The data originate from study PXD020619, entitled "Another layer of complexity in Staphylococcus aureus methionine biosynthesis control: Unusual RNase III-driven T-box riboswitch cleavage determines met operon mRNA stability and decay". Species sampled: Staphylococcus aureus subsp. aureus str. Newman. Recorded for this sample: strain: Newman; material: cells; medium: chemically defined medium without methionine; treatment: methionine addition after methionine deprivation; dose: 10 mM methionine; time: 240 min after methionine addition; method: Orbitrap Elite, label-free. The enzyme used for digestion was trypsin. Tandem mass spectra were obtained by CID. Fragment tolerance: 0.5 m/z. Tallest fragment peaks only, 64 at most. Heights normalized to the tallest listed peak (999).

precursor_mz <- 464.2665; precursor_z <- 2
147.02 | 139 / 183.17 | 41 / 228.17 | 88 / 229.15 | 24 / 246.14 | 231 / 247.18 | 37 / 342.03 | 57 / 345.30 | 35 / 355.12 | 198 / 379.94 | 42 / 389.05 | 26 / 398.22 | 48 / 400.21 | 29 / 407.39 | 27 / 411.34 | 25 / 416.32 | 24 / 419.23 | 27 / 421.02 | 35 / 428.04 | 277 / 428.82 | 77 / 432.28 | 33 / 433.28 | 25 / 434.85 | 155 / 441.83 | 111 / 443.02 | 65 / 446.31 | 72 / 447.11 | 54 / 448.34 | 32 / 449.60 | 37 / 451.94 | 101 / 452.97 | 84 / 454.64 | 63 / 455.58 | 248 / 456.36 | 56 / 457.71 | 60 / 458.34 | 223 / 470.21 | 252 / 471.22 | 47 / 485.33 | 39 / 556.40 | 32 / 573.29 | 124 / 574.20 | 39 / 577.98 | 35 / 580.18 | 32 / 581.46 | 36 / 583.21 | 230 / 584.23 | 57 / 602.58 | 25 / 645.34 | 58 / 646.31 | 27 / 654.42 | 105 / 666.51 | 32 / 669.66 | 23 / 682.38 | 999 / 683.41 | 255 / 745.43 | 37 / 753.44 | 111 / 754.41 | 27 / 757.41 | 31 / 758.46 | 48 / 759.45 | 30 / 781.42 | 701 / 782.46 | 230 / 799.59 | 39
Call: [Delta:H(2)C(2)]-RGDDLVVK
How sure: strong
Other contenders: nothing close
Mods: an acetaldehyde adduct on the N-terminus | Calculated mass: 926.5185 Da | Explained intensity: 62% | Bond coverage: 6 of 7 | Source protein: Putative aldehyde dehydrogenase (SAV2122, Q99SD6) | Location: 127-134 | Residues whose order the peaks leave open: G2-D3
Marked peaks:
147.02 | 139 = y1 / 183.17 | 41 = b1 / 228.17 | 88 = y2-H2O / 229.15 | 24 = ? / 246.14 | 231 = y2 / 247.18 | 37 = ? / 342.03 | 57 = ? / 345.30 | 35 = y3 / 355.12 | 198 = b3 / 379.94 | 42 = ? / 389.05 | 26 = ? / 398.22 | 48 = ? / 400.21 | 29 = ? / 407.39 | 27 = ? / 411.34 | 25 = ? / 416.32 | 24 = ? / 419.23 | 27 = ? / 421.02 | 35 = ? / 428.04 | 277 = ? / 428.82 | 77 = ? / 432.28 | 33 = ? / 433.28 | 25 = ? / 434.85 | 155 = ? / 441.83 | 111 = ? / 443.02 | 65 = ? / 446.31 | 72 = ? / 447.11 | 54 = ? / 448.34 | 32 = ? / 449.60 | 37 = ? / 451.94 | 101 = ? / 452.97 | 84 = ? / 454.64 | 63 = ? / 455.58 | 248 = ? / 456.36 | 56 = ? / 457.71 | 60 = ? / 458.34 | 223 = y4 / 470.21 | 252 = b4 / 471.22 | 47 = b4 13C / 485.33 | 39 = ? / 556.40 | 32 = y5-NH3 / 573.29 | 124 = y5 / 574.20 | 39 = y5 13C / 577.98 | 35 = ? / 580.18 | 32 = ? / 581.46 | 36 = ? / 583.21 | 230 = b5 / 584.23 | 57 = b5 13C / 602.58 | 25 = ? / 645.34 | 58 = ? / 646.31 | 27 = ? / 654.42 | 105 = ? / 666.51 | 32 = ? / 669.66 | 23 = ? / 682.38 | 999 = b6 / 683.41 | 255 = b6 13C / 745.43 | 37 = y7 / 753.44 | 111 = a7 / 754.41 | 27 = ? / 757.41 | 31 = ? / 758.46 | 48 = ? / 759.45 | 30 = ? / 781.42 | 701 = b7 / 782.46 | 230 = b7 13C / 799.59 | 39 = ?